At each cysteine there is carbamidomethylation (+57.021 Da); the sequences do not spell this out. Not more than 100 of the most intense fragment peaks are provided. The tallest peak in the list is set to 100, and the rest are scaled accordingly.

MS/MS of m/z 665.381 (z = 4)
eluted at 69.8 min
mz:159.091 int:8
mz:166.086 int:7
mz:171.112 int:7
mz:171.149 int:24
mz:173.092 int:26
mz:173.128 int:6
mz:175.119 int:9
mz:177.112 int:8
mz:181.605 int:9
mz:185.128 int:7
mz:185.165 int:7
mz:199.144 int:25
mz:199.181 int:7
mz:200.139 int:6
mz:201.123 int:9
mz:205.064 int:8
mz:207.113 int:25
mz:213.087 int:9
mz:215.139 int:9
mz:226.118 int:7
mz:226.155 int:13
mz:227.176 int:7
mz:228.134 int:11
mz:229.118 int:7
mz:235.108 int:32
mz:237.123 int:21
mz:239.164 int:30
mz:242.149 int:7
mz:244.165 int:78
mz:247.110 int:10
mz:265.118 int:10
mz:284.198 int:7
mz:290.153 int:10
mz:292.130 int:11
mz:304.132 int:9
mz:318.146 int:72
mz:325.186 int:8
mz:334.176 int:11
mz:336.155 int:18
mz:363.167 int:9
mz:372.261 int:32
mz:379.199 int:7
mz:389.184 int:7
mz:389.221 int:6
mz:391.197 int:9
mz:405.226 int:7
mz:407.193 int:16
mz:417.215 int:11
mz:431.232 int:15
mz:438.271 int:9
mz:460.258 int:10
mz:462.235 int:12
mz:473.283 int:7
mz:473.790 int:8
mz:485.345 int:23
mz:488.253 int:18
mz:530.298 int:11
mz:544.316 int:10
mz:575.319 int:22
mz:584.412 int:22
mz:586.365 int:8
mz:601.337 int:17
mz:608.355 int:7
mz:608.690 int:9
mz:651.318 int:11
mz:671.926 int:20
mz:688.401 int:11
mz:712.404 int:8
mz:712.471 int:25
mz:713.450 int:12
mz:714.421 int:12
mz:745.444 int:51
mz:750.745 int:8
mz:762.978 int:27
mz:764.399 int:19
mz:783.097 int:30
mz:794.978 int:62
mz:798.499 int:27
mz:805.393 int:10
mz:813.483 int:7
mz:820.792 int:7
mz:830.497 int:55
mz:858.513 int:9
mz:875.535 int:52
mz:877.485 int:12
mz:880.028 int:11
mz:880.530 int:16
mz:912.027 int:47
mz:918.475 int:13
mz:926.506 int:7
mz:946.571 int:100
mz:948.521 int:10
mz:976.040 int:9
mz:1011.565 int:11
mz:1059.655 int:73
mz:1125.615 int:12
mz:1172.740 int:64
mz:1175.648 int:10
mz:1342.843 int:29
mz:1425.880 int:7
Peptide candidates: {"VVLPDLAVLRFGVYEESGKILGQR": "90%"}
Mods: none; Elemental formula: C122H200N32O34; Monoisotopic mass: 2657.4905 Da; Intensity explained: 14%
Peak assignments:
a2: 171.15
y1: 175.12
b2: 199.14
y4: 473.28
y5: 586.37
y19+++: 712.40
y20+++: 750.75
y21+++: 783.10
y22+++: 820.79
y8: 858.51
y16++: 926.51
y17++: 976.04
y18++: 1011.57
b10-NH3: 1059.66
y20++: 1125.62
Probably co-isolated: ATYAVM[Oxidation]GLLIAYQVLKPK (3+, m/z 665.72): b2 173.09, y2 244.17, b3 336.16, y3 372.26, b4 407.19, y4 485.35, y5 584.41, y6 712.47, y7 875.54, y8 946.57, y10 1172.74, y12 1342.84

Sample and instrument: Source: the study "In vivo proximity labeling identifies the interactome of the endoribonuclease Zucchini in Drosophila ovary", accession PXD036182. Sample source (organism): Drosophila melanogaster. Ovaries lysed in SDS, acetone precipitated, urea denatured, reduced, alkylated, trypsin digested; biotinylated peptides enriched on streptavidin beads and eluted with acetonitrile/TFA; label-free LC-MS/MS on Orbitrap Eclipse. The sample: material: ovary; genotype: transgenic Zucchini-TurboID; treatment: bait: Zucchini-TurboID; extract: streptavidin-enriched biotinylated peptides. Proteolysis: trypsin. Spectra were acquired by HCD fragmentation; the instrument was Orbitrap Eclipse.